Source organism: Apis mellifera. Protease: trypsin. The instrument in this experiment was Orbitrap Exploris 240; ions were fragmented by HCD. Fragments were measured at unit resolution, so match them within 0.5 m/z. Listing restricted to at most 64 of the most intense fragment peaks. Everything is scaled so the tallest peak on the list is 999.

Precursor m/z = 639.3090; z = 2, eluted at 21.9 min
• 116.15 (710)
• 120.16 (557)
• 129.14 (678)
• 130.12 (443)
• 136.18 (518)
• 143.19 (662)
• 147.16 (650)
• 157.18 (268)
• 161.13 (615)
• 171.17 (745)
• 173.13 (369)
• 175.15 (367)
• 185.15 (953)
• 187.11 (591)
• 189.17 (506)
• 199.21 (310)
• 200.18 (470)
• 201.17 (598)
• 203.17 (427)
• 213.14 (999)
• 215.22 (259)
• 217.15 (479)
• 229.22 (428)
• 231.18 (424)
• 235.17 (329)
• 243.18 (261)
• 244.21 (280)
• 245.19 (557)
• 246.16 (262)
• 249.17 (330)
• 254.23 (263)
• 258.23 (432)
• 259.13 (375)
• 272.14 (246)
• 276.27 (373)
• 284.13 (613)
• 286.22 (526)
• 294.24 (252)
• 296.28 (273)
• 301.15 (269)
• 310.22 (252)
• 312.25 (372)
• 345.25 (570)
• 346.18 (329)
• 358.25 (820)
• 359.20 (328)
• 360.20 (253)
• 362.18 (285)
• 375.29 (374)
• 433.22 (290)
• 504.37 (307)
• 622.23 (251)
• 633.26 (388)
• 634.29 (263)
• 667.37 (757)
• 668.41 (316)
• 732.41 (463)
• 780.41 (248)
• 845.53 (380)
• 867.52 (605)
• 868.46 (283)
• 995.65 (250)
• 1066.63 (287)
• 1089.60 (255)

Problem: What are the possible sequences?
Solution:
#1 STDELVEEVEK, probability 0.99

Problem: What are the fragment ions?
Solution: 129.14 [y1-H2O+]; 147.16 [y1+]; 161.13 [a2+]; 171.17 [b2-H2O+]; 189.17 [b2+]; 276.27 [y2+]; 286.22 [b3-H2O+]; 375.29 [y3+]; 433.22 [b4+]; 504.37 [y4+]; 633.26 [y5+]; 732.41 [y6+]; 845.53 [y7+]; 1089.60 [y9+]

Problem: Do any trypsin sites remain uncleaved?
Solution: Missed cleavages: none.